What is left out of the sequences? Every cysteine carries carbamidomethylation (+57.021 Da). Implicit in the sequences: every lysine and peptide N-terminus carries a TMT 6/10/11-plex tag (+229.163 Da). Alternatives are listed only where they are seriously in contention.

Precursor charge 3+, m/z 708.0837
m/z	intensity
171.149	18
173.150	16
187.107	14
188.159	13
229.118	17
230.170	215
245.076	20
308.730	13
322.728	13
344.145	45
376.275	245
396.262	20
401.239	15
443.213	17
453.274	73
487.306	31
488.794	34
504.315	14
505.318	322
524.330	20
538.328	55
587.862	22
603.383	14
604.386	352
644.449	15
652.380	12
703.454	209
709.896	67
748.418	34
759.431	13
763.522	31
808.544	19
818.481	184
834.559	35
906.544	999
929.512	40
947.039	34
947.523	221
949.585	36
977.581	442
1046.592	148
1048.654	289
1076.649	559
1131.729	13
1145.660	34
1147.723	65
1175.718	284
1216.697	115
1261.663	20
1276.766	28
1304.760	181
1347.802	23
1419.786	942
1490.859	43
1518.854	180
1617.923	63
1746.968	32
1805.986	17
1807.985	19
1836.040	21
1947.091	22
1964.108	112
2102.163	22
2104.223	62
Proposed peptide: GKFDAVVEDVVEK
Posterior probability: 99%
Lower-ranked matches: none in contention
PTMs: only the fixed ones
Precursor error: +0.1 ppm
Bonds covered: 12 of 12
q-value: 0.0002
From protein: Protein translocase subunit SecA 1 (secA1, Q99VM2)
Location: 419-431
Taxon: Staphylococcus aureus
Observed mass: 2121.229 Da
Matched peaks:
internal VE: 229.118
whole tag: 230.170
internal ED: 245.076
b(2)^2+: 322.728
internal VED: 344.145
y(1): 376.275
b(3)^2+: 396.262
internal VVED: 443.213
y(2)-H2O: 487.306
y(2): 505.318
y(3): 604.386
b(2): 644.449
y(4): 703.454
a(3): 763.522
y(5): 818.481
b(4): 906.544
y(6)-H2O: 929.512
y(6): 947.523
a(5): 949.585
b(5): 977.581
y(7): 1046.592
a(6): 1048.654
b(6): 1076.649
y(8): 1145.660
a(7): 1147.723
b(7): 1175.718
y(9): 1216.697
a(8): 1276.766
b(8): 1304.760
b(9): 1419.786
a(10): 1490.859
b(10): 1518.854
b(11): 1617.923
b(12): 1746.968
y(12): 1836.040

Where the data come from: The sample was obtained from Staphylococcus aureus. Sample details: tmt mix: ticagrelor doses and temperatures (2D thermal proteome profiling). Cleavage enzyme: trypsin. MS/MS acquired on Q Exactive.